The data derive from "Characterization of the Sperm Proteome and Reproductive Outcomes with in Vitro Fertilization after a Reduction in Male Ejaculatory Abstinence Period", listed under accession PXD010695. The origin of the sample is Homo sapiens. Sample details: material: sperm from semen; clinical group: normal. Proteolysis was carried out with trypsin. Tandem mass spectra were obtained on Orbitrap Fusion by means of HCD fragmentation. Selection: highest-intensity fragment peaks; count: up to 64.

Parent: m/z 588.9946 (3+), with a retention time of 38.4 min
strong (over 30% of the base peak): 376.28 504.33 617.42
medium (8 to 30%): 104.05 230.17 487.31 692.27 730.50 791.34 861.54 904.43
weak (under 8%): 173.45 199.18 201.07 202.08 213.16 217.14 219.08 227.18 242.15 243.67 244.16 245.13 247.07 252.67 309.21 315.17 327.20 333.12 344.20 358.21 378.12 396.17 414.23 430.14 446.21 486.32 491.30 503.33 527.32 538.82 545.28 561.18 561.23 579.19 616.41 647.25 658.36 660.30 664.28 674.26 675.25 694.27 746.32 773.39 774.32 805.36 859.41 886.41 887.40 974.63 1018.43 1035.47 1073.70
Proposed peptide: MDMSNIVLMLIQK[+229.1629], 99%
Elemental formula: C74[13C]4H138N17[15N]O21S3
Precursor mass error: +3.9 ppm
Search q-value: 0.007
Organism: Homo sapiens
Neutral mass: 1763.962 Da
Order not fixed by the main ion series: M1-D2, S4-N5
Annotated peaks:
mz,ion
104.05,immonium M
199.18,internal LI-CO
202.08,internal SN
213.16,internal IV
217.14,internal LM-CO
219.08,a(2)+
227.18,internal LI
230.17,intact tag
242.15,internal IQ
244.16,y(2)-NH3++
245.13,internal LM
247.07,b(2)+
252.67,y(2)++
309.21,y(3)++
315.17,internal SNI
327.20,internal NIV
333.12,internal MSN
344.20,internal VLM
358.21,internal LML
376.28,y(1)+
378.12,b(3)+
414.23,internal SNIV
446.21,internal MSNI
486.32,y(2)-H2O+
487.31,y(2)-NH3+
504.33,y(2)+
561.18,b(5)-H2O+
579.19,b(5)+
617.42,y(3)+
664.28,a(6)+
674.26,b(6)-H2O+
675.25,b(6)-NH3+
692.27,b(6)+
730.50,y(4)+
774.32,b(7)-NH3+
791.34,b(7)+
861.54,y(5)+
886.41,b(8)-H2O+
887.40,b(8)-NH3+
904.43,b(8)+
974.63,y(6)+
1035.47,b(9)+
1073.70,y(7)+